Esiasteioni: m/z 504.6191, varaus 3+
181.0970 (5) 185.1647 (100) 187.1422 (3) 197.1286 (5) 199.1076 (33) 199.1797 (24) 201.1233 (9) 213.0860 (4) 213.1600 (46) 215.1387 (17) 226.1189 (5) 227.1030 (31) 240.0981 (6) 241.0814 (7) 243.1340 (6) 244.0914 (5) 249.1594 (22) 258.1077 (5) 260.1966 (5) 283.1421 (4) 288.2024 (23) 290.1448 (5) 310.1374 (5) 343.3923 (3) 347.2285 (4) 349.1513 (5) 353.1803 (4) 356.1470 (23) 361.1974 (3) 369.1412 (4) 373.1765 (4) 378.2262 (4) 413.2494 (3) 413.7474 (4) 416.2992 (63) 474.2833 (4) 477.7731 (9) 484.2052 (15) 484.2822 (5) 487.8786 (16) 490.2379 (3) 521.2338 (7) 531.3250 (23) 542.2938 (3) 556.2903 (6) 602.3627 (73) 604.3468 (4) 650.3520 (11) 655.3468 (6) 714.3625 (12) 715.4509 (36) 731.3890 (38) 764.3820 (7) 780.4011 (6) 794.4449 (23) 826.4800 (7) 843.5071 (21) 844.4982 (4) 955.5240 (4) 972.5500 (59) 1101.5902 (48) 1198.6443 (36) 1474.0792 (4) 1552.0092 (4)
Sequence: VLTPEEQLADKLR (firm, 99%)
Modifications: none
Formula: C66H114N18O22
Calculated mass: 1510.8355 Da
Precursor error: -0.0 ppm
Cleavages seen: 10 of 12
Protein's organism: Homo sapiens
Observed mass: 1510.835 Da
Order not fixed by the main ion series: V1-L2, L12-R13
Peak assignments: 181.0970 [int(TP-H2O)]; 185.1647 [a2]; 187.1422 [int(LT-CO)]; 197.1286 [int(LT-H2O)]; 199.1076 [int(TP)]; 213.1600 [b2]; 215.1387 [int(LT)]; 227.1030 [int(PE)]; 240.0981 [int(EQ-H2O)]; 258.1077 [int(EQ)]; 288.2024 [y2]; 356.1470 [int(PEE)]; 413.2494 [y7-H2O²⁺]; 413.7474 [y7-NH3²⁺]; 416.2992 [y3]; 477.7731 [y8-H2O²⁺]; 484.2052 [int(PEEQ)]; 531.3250 [y4]; 542.2938 [y9-H2O²⁺]; 602.3627 [y5]; 650.3520 [y11²⁺]; 715.4509 [y6]; 826.4800 [y7-NH3]; 843.5071 [y7]; 955.5240 [y8-NH3]; 972.5500 [y8]; 1101.5902 [y9]; 1198.6443 [y10]

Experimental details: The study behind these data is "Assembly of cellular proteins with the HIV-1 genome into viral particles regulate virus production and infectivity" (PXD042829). The origin of the sample is Homo sapiens. Sample details: strain: SupT1; material: Flag immunoprecipitate from cell lysate. The protease here was trypsin. Mass spectrometer used: Q Exactive. Peaks come from MaxQuant's processed lists, in which most multiply charged fragments are given as 1+.